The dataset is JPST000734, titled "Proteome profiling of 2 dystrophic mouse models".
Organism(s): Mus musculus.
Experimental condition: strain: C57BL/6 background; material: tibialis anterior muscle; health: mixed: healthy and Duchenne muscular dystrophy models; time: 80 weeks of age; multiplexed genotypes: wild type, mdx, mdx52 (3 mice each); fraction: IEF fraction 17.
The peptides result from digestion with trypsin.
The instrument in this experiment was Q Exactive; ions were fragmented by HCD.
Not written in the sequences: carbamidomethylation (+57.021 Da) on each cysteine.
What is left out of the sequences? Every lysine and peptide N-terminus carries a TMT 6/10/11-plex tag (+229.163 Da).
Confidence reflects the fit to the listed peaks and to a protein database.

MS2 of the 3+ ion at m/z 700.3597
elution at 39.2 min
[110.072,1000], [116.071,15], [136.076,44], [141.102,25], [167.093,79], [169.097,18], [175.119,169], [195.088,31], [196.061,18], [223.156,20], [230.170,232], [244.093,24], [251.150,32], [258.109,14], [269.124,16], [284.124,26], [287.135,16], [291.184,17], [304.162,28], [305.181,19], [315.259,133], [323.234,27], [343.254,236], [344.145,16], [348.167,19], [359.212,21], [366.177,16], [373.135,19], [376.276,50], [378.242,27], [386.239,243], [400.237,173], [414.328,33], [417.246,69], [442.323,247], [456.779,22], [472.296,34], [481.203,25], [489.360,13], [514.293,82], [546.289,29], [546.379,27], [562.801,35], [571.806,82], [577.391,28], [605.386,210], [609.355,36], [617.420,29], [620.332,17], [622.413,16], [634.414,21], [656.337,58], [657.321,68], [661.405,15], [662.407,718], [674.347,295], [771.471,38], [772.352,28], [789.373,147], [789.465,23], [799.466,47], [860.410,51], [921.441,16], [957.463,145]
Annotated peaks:
110.072 → Imm-H
136.076 → Imm-Y
141.102 → int PA-CO
167.093 → int GH-CO
169.097 → int PA
175.119 → y(1)
195.088 → int GH
223.156 → int HL-CO
230.170 → whole tag
244.093 → int N[+0.9840]Q
251.150 → int HL
258.109 → int QE
284.124 → int DPA
287.135 → y(2)-NH3
304.162 → y(2)
315.259 → a(1)
343.254 → b(1)
344.145 → int LDD
366.177 → int HLD
373.135 → int N[+0.9840]QE
400.237 → b(5)++
414.328 → a(2)
417.246 → y(3)
442.323 → b(2)
456.779 → b(6)++
481.203 → int HLDD
514.293 → b(7)++
546.289 → y(4)
562.801 → b(8)-H2O++
571.806 → b(8)++
577.391 → a(3)
605.386 → b(3)
620.332 → b(9)++
634.414 → a(4)
656.337 → y(5)-H2O
657.321 → y(5)-NH3
662.407 → b(4)
674.347 → y(5)
771.471 → a(5)
772.352 → y(6)-NH3
789.373 → y(6)
799.466 → b(5)
860.410 → y(7)
957.463 → y(8)
Candidates, best first: {"IVYGHLDDPAN[+0.9840]QEIER": "secure"}
Mods: deamidation on N11; Chemical formula: C89[13C]4H144N23[15N]O31; Mass error: +1.8 ppm; Backbone bonds with an ion: 15 of 15; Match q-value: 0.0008; Organism: Mus musculus; Observed mass: 2098.057 Da; Stretches of unproven order: none